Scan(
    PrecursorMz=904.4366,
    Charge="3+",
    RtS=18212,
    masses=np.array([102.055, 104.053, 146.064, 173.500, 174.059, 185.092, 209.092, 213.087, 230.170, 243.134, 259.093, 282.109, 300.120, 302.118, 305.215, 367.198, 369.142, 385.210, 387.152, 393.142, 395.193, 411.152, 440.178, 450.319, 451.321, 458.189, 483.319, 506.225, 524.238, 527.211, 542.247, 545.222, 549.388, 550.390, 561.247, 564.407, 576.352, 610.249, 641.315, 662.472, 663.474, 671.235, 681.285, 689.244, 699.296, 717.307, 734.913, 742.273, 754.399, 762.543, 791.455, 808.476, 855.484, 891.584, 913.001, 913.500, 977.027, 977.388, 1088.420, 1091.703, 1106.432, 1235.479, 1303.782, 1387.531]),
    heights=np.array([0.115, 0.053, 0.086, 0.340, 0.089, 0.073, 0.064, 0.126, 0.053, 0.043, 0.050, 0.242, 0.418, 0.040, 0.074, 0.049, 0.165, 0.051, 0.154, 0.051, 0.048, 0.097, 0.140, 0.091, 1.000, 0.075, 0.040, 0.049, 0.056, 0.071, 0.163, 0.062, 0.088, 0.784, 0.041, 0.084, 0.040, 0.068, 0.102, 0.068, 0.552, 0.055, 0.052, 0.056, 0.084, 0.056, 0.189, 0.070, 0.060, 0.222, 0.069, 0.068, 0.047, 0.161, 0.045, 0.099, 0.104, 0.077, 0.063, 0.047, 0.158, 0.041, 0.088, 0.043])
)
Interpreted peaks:
* 451.321 = y1
* 550.390 = y2
* 663.474 = y3
* 300.120 = internal PSD
* 282.109 = internal PSD-H2O
* 762.543 = y4
* 542.247 = internal PDSLE
* 891.584 = y5
* 387.152 = internal PSDS
* 213.087 = internal PD
* 102.055 = Imm-E
* 641.315 = internal PDSLEV
* 174.059 = b1
* 1303.782 = y9
* 146.064 = a1
* 458.189 = internal PSDSA
* 305.215 = tag ion
* 185.092 = internal PS
* 742.273 = b7-H2O
* 545.222 = internal PSDSAS
* 689.244 = b6
* 671.235 = b6-H2O
* 104.053 = Imm-M
* 259.093 = internal EE
* 1091.703 = y7
* 243.134 = internal LE
Interpretation: [+42.0106]-MEPSDSASTAMEEPDSLEVLVK[+304.2071]
Match confidence: probable
Close rivals: none
PTMs: acetylation on the N-terminus and a TMTpro tag on K22
Mass error: -0.4 ppm
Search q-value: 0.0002
Precursor neutral mass: 2710.288 Da
Order not fixed by the main ion series: E2-S6, A7-E13, P14-D15, S16-L17

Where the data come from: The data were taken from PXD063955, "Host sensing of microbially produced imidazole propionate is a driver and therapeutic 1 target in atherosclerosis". Derived from Mus musculus. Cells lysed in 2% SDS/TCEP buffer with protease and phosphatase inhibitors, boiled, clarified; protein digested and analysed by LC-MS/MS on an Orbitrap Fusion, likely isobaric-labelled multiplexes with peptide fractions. Protein cleavage by trypsin. These are HCD spectra acquired on Orbitrap Fusion.